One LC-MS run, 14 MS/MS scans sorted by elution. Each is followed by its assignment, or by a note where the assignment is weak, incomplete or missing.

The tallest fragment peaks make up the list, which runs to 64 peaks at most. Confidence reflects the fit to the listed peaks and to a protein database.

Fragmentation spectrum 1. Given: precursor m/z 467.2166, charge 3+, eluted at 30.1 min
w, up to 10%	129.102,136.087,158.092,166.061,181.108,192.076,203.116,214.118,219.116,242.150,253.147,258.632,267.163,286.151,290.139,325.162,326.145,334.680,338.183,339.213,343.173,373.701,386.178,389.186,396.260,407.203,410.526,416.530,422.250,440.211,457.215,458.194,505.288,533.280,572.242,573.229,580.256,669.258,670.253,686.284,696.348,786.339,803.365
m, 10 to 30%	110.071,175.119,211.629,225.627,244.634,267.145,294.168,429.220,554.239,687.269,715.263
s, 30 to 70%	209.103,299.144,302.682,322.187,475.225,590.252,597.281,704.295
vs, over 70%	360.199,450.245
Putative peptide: AHIQM[+15.9949]VNDN[+0.9840]GQR
Conf.: 99%
Next best: none
Formula: C55H90N20O21S
Theoretical neutral mass: 1398.6310 Da
Explained intensity: 73%
Ions assigned: {"110.071": "imm(H)", "158.092": "y1-NH3+", "175.119": "y1+", "181.108": "a2+", "209.103": "b2+", "214.118": "VN internal", "225.627": "b4++", "242.150": "IQ internal", "286.151": "y2-NH3+", "290.139": "b5-H2O++", "299.144": "b5++", "322.187": "b3+", "343.173": "y3-NH3+", "360.199": "y3+", "389.186": "IQM[+15.9949] internal", "422.250": "a4+", "450.245": "b4+", "457.215": "y4-H2O+", "458.194": "y4-NH3+", "475.225": "y4+", "533.280": "b5-CH4SO+", "572.242": "y5-H2O+", "573.229": "y5-NH3+", "580.256": "b5-NH3+", "590.252": "y5+", "597.281": "b5+", "686.284": "y6-H2O+", "687.269": "y6-NH3+", "696.348": "b6+", "704.295": "y6+", "786.339": "y7-NH3+", "803.365": "y7+"}

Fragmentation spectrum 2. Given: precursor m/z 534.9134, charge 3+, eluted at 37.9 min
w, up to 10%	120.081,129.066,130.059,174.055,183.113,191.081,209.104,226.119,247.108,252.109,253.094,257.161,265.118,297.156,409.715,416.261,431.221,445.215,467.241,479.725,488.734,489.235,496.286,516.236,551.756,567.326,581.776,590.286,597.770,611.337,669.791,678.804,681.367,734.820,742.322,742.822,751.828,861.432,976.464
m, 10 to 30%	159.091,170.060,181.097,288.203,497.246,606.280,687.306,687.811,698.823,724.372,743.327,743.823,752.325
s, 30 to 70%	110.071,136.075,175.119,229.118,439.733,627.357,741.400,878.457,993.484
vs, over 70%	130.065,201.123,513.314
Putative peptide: VEYW[+31.9898]DHNNPQIR
Conf.: 90%
Next best: none
Formula: C70H99N21O23
Theoretical neutral mass: 1601.7223 Da
Explained intensity: 71%
Ions assigned: {"110.071": "imm(H)", "136.075": "imm(Y)", "159.091": "imm(W)", "175.119": "y1+", "201.123": "a2+", "226.119": "PQ internal", "229.118": "b2+", "252.109": "HN internal", "253.094": "DH internal", "257.161": "y4++", "288.203": "y2+", "416.261": "y3+", "431.221": "y7-NH3++", "439.733": "y7++", "488.734": "y8-NH3++", "496.286": "y4-NH3+", "497.246": "y8++", "513.314": "y4+", "597.770": "y9-NH3++", "606.280": "y9++", "627.357": "y5+", "678.804": "y10-H2O++", "687.811": "y10++", "724.372": "y6-NH3+", "741.400": "y6+", "743.327": "y11-H2O++", "743.823": "y11-NH3++", "861.432": "y7-NH3+", "878.457": "y7+", "976.464": "y8-NH3+", "993.484": "y8+"}

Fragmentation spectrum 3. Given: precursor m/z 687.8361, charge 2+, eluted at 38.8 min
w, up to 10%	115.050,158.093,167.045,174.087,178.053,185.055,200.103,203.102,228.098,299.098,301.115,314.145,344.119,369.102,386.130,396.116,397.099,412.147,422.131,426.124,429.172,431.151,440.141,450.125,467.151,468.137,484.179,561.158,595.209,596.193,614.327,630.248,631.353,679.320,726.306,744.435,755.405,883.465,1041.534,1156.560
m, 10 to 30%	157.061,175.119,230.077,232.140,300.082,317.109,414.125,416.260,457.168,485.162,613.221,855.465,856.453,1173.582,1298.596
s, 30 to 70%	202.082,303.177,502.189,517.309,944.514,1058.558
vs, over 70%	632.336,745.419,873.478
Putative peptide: SNDNAQIN[+0.9840]TLAGR
Conf.: 99%
Next best: none
Formula: C54H91N19O23
Theoretical neutral mass: 1373.6535 Da
Explained intensity: 83%
Ions assigned: {"158.093": "y1-NH3+", "174.087": "a2+", "175.119": "y1+", "185.055": "b2-NH3+", "200.103": "AQ internal", "202.082": "b2+", "230.077": "ND internal", "232.140": "y2+", "299.098": "b3-H2O+", "300.082": "b3-NH3+", "301.115": "DNA internal", "303.177": "y3+", "314.145": "NAQ internal", "317.109": "b3+", "344.119": "NDN internal", "414.125": "b4-NH3+", "416.260": "y4+", "429.172": "DNAQ internal", "431.151": "b4+", "484.179": "b5-H2O+", "485.162": "b5-NH3+", "502.189": "b5+", "517.309": "y5+", "613.221": "b6-NH3+", "614.327": "y6-H2O+", "630.248": "b6+", "632.336": "y6+", "679.320": "parent-NH3++", "726.306": "b7-NH3+", "745.419": "y7+", "855.465": "y8-H2O+", "856.453": "y8-NH3+", "873.478": "y8+", "944.514": "y9+", "1041.534": "y10-NH3+", "1058.558": "y10+", "1156.560": "y11-NH3+", "1173.582": "y11+"}

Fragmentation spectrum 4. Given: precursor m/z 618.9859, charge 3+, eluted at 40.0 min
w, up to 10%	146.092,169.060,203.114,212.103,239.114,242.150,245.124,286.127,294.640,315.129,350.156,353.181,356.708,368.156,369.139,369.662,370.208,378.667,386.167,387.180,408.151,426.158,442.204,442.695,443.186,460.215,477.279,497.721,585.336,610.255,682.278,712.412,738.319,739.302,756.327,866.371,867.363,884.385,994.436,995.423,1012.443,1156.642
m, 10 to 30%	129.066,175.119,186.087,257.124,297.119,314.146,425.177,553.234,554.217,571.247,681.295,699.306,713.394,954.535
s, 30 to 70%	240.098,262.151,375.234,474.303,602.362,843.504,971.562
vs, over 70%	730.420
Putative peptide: QQQ[+0.9840]GQQGQQLQQVISR
Conf.: 98%
Next best: none
Formula: C75H127N27O28
Theoretical neutral mass: 1853.9344 Da
Explained intensity: 84%
Ions assigned: {"175.119": "y1+", "186.087": "GQ internal", "239.114": "b2-H2O+", "240.098": "b2-NH3+", "242.150": "QL internal", "245.124": "y2-NH3+", "257.124": "b2+", "262.151": "y2+", "314.146": "GQQ internal", "315.129": "QQ[+0.9840]G internal", "356.708": "y6-H2O++", "368.156": "b3-H2O+", "369.139": "b3-NH3+", "370.208": "QQL internal", "375.234": "y3+", "386.167": "b3+", "425.177": "b4-H2O+", "426.158": "b4-NH3+", "442.204": "QQGQ internal", "443.186": "b4+", "474.303": "y4+", "477.279": "y8-H2O++", "553.234": "b5-H2O+", "554.217": "b5-NH3+", "571.247": "b5+", "585.336": "y5-NH3+", "602.362": "y5+", "681.295": "b6-H2O+", "682.278": "b6-NH3+", "699.306": "b6+", "712.412": "y6-H2O+", "713.394": "y6-NH3+", "730.420": "y6+", "738.319": "b7-H2O+", "739.302": "b7-NH3+", "756.327": "b7+", "843.504": "y7+", "866.371": "b8-H2O+", "867.363": "b8-NH3+", "884.385": "b8+", "954.535": "y8-NH3+", "971.562": "y8+", "994.436": "b9-H2O+", "995.423": "b9-NH3+", "1012.443": "b9+", "1156.642": "y10+"}

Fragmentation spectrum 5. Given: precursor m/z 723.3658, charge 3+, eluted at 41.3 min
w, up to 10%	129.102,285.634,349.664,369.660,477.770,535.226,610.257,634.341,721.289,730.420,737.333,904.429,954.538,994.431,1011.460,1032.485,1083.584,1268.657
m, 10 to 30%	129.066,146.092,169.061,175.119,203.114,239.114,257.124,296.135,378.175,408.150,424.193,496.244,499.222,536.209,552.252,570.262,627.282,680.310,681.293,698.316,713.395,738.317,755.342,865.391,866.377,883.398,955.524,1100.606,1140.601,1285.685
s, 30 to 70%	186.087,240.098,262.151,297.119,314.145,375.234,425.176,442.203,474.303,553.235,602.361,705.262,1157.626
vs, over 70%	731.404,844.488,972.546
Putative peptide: QQGQQQGQQGQQLQ[+0.9840]QVISR
Conf.: 98%
Next best: none
Formula: C87H146N32O33
Theoretical neutral mass: 2167.0730 Da
Explained intensity: 82%
Ions assigned: {"175.119": "y1+", "186.087": "QG internal", "239.114": "b2-H2O+", "240.098": "b2-NH3+", "257.124": "b2+", "262.151": "y2+", "296.135": "b3-H2O+", "297.119": "b3-NH3+", "314.145": "b3+", "375.234": "y3+", "424.193": "b4-H2O+", "425.176": "b4-NH3+", "442.203": "b4+", "474.303": "y4+", "477.770": "y8-H2O++", "552.252": "b5-H2O+", "553.235": "b5-NH3+", "570.262": "b5+", "602.361": "y5+", "634.341": "y11-H2O++", "680.310": "b6-H2O+", "681.293": "b6-NH3+", "698.316": "b6+", "713.395": "y6-H2O+", "731.404": "y6+", "737.333": "b7-H2O+", "738.317": "b7-NH3+", "755.342": "b7+", "844.488": "y7+", "865.391": "b8-H2O+", "866.377": "b8-NH3+", "883.398": "b8+", "954.538": "y8-H2O+", "955.524": "y8-NH3+", "972.546": "y8+", "994.431": "b9-NH3+", "1011.460": "b9+", "1083.584": "y9-NH3+", "1100.606": "y9+", "1140.601": "y10-NH3+", "1157.626": "y10+", "1268.657": "y11-NH3+", "1285.685": "y11+"}

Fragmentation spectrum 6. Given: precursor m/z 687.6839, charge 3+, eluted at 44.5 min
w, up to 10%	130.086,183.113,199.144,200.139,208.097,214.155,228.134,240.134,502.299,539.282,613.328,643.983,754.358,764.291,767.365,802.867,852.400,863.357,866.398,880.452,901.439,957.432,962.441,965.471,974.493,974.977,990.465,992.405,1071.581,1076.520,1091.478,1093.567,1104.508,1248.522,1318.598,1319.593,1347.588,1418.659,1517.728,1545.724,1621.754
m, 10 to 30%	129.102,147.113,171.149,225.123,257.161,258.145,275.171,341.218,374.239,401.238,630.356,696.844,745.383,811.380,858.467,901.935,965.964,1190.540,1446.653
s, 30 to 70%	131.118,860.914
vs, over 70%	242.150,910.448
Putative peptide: IQVVNDNGQNVLDQQVQK, carrying a sodium ion in place of a proton (+21.982 Da) at an undetermined site
Conf.: 90%
Next best: none
Ions assigned: {"129.102": "y1-H2O+", "130.086": "y1-NH3+", "147.113": "y1+", "171.149": "VV-CO internal", "199.144": "VV internal", "200.139": "QV-CO internal", "214.155": "a2+", "225.123": "b2-NH3+", "228.134": "QV internal", "242.150": "b2+", "257.161": "y2-H2O+", "258.145": "y2-NH3+", "275.171": "y2+", "341.218": "b3+", "374.239": "y3+", "502.299": "y4+", "613.328": "y5-NH3+", "630.356": "y5+", "745.383": "y6+", "754.358": "y13++", "802.867": "y14-NH3++", "811.380": "y14++", "852.400": "y15-NH3++", "858.467": "y7+", "860.914": "y15++", "901.439": "y16-H2O++", "901.935": "y16-NH3++", "910.448": "y16++", "965.471": "y17-H2O++", "965.964": "y17-NH3++", "990.465": "b9+", "1071.581": "y9+", "1104.508": "b10+", "1621.754": "y14+"}

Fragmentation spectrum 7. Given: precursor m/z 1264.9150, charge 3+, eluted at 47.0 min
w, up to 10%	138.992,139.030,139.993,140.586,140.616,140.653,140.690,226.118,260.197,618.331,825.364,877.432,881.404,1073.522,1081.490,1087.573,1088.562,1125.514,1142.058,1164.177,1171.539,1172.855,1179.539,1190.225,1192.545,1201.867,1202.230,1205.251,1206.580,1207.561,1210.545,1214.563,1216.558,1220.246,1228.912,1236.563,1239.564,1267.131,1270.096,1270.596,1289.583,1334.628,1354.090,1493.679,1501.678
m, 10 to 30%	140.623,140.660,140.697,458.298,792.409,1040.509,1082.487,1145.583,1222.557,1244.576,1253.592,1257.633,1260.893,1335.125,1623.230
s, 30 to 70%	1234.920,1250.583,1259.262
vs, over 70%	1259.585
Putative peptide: PQGPQQRPPLLQQC[+57.0215]C[+57.0215]NELHQEEPLC[+57.0215]VC[+57.0215]PTLK, carrying a calcium ion in place of two protons (+37.947 Da) at an undetermined site
Conf.: 40%
Next best: none
Ions assigned: {"226.118": "b2+", "260.197": "y2+", "458.298": "y4+", "618.331": "y5+", "792.409": "b7+", "877.432": "y7+", "881.404": "y14++", "1087.573": "y9+", "1236.563": "y10-H2O+", "1259.262": "parent-NH3+++", "1259.585": "parent-NH3+++ iso1", "1270.096": "b21++", "1270.596": "b21++ iso1"}

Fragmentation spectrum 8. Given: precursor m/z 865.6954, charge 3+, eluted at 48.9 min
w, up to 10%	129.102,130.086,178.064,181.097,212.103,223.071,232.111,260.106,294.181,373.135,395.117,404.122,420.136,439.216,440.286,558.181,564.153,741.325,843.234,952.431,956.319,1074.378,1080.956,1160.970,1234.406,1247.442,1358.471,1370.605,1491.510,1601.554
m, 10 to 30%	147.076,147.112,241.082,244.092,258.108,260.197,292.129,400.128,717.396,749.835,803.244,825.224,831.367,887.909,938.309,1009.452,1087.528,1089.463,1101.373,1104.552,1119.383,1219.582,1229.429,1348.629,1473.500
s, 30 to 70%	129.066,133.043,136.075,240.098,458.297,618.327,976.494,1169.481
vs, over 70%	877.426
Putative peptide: unknown

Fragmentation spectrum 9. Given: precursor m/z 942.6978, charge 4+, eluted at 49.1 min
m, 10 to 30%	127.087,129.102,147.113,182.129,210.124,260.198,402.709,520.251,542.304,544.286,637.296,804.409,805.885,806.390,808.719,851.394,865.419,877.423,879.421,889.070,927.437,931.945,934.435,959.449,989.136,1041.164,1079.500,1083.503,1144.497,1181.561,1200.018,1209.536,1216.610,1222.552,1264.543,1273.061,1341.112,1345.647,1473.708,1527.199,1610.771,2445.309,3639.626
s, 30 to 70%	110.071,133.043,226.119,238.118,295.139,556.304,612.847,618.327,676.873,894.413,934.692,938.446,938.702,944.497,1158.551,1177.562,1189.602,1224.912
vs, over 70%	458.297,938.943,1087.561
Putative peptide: PQSPQQRPPLLQQC[+57.0215]C[+57.0215]N[-17.0265]ELHQEEPLC[+57.0215]VC[+57.0215]PTLK
Conf.: 15%
Next best: PQSPQQRPPLLQ[-17.0265]QC[+57.0215]C[+57.0215]NELHQEEPLC[+57.0215]VC[+57.0215]PTLK, probability 5%; PQSPQQRPPLLQQ[-17.0265]C[+57.0215]C[+57.0215]NELHQEEPLC[+57.0215]VC[+57.0215]PTLK, probability 5%; PQSPQQ[-17.0265]RPPLLQQC[+57.0215]C[+57.0215]NELHQEEPLC[+57.0215]VC[+57.0215]PTLK, probability 5%
The fragments leave the site open.
Ions assigned under the best match: {"110.071": "imm(H)", "129.102": "y1-H2O+", "133.043": "imm(C(cam))", "147.113": "y1+", "226.119": "b2+", "260.198": "y2+", "295.139": "b3-H2O+", "402.709": "b7-H2O++", "458.297": "y4+", "520.251": "b5-H2O+", "544.286": "y9++", "556.304": "b10-H2O++", "612.847": "b11-H2O++", "618.327": "y5+", "676.873": "b12-H2O++", "804.409": "b7-H2O+", "805.885": "y13++", "806.390": "y13++ iso1", "851.394": "b21+++", "877.423": "y7+", "894.413": "b22+++", "938.446": "parent-NH3++++", "938.702": "parent-NH3++++ iso1", "1079.500": "b18++", "1087.561": "y9+", "1181.561": "y29+++", "1216.610": "y10+", "1341.112": "b22++", "1345.647": "y11+", "1473.708": "y12+", "1610.771": "y13+"}

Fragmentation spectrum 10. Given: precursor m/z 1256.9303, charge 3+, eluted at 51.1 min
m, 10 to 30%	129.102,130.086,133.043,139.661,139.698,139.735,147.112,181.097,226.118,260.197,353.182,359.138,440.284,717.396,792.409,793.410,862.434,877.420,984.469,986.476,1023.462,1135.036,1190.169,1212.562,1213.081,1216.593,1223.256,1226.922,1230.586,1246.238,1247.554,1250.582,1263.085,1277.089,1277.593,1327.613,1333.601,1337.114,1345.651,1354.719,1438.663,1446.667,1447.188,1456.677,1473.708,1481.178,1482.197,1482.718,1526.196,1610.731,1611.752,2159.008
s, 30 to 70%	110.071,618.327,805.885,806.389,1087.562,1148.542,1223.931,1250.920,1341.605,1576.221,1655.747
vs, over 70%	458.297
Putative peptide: PQGPQQRPPLLQQC[+57.0215]C[+57.0215]NE[+14.0157]LHQEEPLC[+57.0215]VC[+57.0215]PTLK
Conf.: 25%
Next best: PQGPQQR[+14.0157]PPLLQQC[+57.0215]C[+57.0215]NELHQEEPLC[+57.0215]VC[+57.0215]PTLK, probability 10%
The fragments leave the site open.
Ions assigned under the best match: {"110.071": "imm(H)", "129.102": "y1-H2O+", "130.086": "y1-NH3+", "133.043": "imm(C(cam))", "147.112": "y1+", "226.118": "b2+", "260.197": "y2+", "359.138": "C[+57.0215]PT internal", "440.284": "y4-H2O+", "458.297": "y4+", "618.327": "y5+", "717.396": "y6+", "792.409": "b7+", "805.885": "y13++", "806.389": "y13++ iso1", "862.434": "y14++", "877.420": "y7+", "1087.562": "y9+", "1148.542": "b19++", "1216.593": "y10+", "1250.920": "parent-H2O+++", "1277.089": "b21++", "1277.593": "b21++ iso1", "1327.613": "y11-H2O+", "1341.605": "b22++", "1345.651": "y11+", "1456.677": "y12-NH3+", "1473.708": "y12+", "1576.221": "b26++", "2159.008": "b18+"}

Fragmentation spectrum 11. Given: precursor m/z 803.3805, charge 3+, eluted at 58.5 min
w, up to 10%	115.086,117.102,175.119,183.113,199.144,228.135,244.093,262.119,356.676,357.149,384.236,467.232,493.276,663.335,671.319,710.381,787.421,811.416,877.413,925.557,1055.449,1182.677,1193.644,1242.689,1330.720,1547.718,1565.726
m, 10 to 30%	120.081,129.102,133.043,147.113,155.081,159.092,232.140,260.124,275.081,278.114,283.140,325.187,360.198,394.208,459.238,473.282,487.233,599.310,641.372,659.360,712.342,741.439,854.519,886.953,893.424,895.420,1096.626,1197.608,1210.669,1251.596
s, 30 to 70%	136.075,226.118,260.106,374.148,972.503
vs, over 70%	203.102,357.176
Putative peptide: VC[+57.0215]NIPQVSVC[+57.0215]PFQK[+162.0528]TMPGPS
Conf.: 30%
Next best: none
Ions assigned: {"120.081": "imm(F)", "133.043": "imm(C(cam))", "203.102": "y2+", "260.106": "b2+", "260.124": "y3+", "325.187": "NIP internal", "357.176": "y4+", "374.148": "b3+", "459.238": "a4+", "487.233": "b4+", "663.335": "PFQK[+162.0528] internal", "671.319": "PQVSVC[+57.0215] internal", "712.342": "b6+", "811.416": "b7+", "895.420": "PFQK[+162.0528]TM internal", "1251.596": "y10+"}

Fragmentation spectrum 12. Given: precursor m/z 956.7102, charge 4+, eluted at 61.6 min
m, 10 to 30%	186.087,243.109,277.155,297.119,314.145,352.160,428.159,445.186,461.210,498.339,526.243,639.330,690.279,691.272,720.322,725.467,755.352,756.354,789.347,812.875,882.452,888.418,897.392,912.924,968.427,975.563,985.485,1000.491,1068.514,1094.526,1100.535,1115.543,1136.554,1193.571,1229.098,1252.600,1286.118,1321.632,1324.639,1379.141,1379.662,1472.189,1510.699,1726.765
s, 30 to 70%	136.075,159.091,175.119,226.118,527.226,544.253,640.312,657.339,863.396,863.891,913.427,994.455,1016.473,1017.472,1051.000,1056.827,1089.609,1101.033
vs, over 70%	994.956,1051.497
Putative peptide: QNAMVLPQWNANAN[+0.9840]AVLYVTDGEAHVQVVNDNGDR
Conf.: 75%
Next best: QNAMVLPQWNAN[+0.9840]ANAVLYVTDGEAHVQVVNDNGDR, probability 10%
The fragments leave the site open.
Ions assigned under the best match: {"136.075": "imm(Y)", "159.091": "imm(W)", "175.119": "y1+", "186.087": "NA internal", "226.118": "PQ internal", "243.109": "b2+", "277.155": "LY internal", "297.119": "b3-NH3+", "314.145": "b3+", "428.159": "b4-NH3+", "445.186": "b4+", "461.210": "y4+", "526.243": "b5-H2O+", "527.226": "b5-NH3+", "544.253": "b5+", "639.330": "b6-H2O+", "640.312": "b6-NH3+", "657.339": "b6+", "690.279": "y6+", "755.352": "y14++", "789.347": "y7+", "812.875": "y15++", "863.396": "y16++", "863.891": "y16++ iso1", "882.452": "b8+", "888.418": "y8+", "912.924": "y17++", "913.427": "y17++ iso1", "994.455": "y18++", "994.956": "y18++ iso1", "1016.473": "y9+", "1017.472": "y9+ iso1", "1051.000": "y19++", "1051.497": "b9-NH3+", "1068.514": "b9+", "1100.535": "y20++", "1101.033": "y20++ iso1", "1115.543": "y10+", "1193.571": "y22++", "1229.098": "y23++", "1252.600": "y11+", "1286.118": "y24++", "1321.632": "y25++"}

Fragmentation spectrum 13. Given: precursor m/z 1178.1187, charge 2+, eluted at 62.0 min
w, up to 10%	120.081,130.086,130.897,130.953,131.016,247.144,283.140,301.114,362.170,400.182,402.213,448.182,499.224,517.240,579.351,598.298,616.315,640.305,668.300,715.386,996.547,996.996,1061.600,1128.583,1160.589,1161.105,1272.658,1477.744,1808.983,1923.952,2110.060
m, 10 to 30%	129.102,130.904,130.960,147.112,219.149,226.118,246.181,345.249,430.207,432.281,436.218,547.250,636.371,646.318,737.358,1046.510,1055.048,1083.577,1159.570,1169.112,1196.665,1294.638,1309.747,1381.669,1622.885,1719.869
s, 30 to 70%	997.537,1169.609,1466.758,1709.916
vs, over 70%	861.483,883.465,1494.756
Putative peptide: unknown

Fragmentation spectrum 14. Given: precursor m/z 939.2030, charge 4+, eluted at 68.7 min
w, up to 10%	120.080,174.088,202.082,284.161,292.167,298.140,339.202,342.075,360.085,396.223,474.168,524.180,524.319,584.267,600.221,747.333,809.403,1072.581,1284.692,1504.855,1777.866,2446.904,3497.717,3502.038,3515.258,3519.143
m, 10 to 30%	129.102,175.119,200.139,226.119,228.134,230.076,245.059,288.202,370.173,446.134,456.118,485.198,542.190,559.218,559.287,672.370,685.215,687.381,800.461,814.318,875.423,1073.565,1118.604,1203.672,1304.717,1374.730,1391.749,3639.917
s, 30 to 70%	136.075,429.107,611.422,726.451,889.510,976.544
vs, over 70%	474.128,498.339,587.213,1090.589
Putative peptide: C[+39.9949]TDNLDDPSNADVYKPQLGYISTLNSYDLPILR
Conf.: 75%
Next best: none
Ions assigned: {"136.075": "imm(Y)", "174.088": "SN-CO internal", "175.119": "y1+", "200.139": "NL-CO internal", "202.082": "SN internal", "226.119": "PQ internal", "228.134": "NL internal", "230.076": "DN internal", "245.059": "b2+", "288.202": "y2+", "292.167": "YK internal", "339.202": "PQL internal", "342.075": "b3-H2O+", "360.085": "b3+", "370.173": "PSNA internal", "396.223": "PQLG internal", "446.134": "a4+", "456.118": "b4-H2O+", "474.128": "b4+", "485.198": "PSNAD internal", "498.339": "y4+", "559.218": "a5+", "559.287": "PQLGY internal", "584.267": "PSNADV internal", "587.213": "b5+", "611.422": "y5+", "672.370": "PQLGYI internal", "685.215": "b6-NH3+", "726.451": "y6+", "889.510": "y7+", "976.544": "y8+", "1072.581": "y9-H2O+", "1073.565": "y9-NH3+", "1090.589": "y9+", "1203.672": "y10+", "1284.692": "y22++", "1304.717": "y11+", "1374.730": "y12-NH3+", "1391.749": "y12+"}

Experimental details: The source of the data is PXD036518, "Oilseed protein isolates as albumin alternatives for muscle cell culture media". Recorded for this sample: organism: Brassica napus; material: rapeseed protein isolate; extract: alkaline extraction, acid precipitation, soluble at pH 7.2, ultrafiltration 3 kDa. Digested with trypsin. Setup: Orbitrap Exploris 480, HCD.